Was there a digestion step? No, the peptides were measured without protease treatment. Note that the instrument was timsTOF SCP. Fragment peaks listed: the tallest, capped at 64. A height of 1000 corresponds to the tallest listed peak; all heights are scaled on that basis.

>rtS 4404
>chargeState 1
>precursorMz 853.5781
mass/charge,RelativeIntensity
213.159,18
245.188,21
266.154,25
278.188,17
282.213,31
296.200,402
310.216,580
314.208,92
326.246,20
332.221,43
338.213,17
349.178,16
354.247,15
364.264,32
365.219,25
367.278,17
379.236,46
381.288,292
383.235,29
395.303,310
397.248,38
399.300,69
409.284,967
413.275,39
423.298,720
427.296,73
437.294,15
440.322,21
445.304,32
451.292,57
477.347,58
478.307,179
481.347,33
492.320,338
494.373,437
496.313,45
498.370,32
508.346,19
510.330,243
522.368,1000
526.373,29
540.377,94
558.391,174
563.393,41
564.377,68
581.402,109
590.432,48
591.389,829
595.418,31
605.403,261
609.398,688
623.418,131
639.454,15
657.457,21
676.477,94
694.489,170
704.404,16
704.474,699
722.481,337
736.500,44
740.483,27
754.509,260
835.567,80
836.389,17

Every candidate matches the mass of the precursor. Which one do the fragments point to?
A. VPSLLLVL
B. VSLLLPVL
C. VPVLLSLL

Answer: C
Counting the matched b and y ions gives 6 for A, 5 for B and 11 for C.

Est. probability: 99%
Peak labels: y2+ = 245.188, y3+ = 332.221, y4+ = 445.304, y5+ = 558.391, y6+ = 657.457, y7+ = 754.509, b3+ = 296.200, b4+ = 409.284, b5+ = 522.368, b6+ = 609.398, b7+ = 722.481, y3-H2O+ = 314.208, y4-H2O+ = 427.296, y5-H2O+ = 540.377, y6-H2O+ = 639.454, y7-H2O+ = 736.500, b6-H2O+ = 591.389, b7-H2O+ = 704.474, a4+ = 381.288, a5+ = 494.373, a6+ = 581.402, a7+ = 694.489, precursor-H2O+ = 835.567, internal-VL = 213.159, internal-PVL = 310.216, internal-VLL = 326.246, internal-VLLS = 413.275, internal-PVLL = 423.298, internal-PVLLS = 510.330, internal-PVLLSL = 623.418